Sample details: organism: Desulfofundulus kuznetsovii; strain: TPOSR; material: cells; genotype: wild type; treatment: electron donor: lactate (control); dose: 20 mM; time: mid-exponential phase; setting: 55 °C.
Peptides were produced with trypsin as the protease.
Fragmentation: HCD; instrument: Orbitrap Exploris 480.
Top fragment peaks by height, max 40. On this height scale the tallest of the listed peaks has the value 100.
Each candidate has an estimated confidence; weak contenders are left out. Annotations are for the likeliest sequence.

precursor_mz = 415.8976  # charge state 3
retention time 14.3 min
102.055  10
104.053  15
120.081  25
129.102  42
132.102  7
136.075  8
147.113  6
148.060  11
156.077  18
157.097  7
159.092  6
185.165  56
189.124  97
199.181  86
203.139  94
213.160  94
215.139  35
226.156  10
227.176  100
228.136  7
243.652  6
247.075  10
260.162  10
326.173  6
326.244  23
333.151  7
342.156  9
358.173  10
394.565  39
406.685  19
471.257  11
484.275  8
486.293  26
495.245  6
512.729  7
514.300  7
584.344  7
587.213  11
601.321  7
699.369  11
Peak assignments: no ion series assigned
Top candidate: no peptide assigned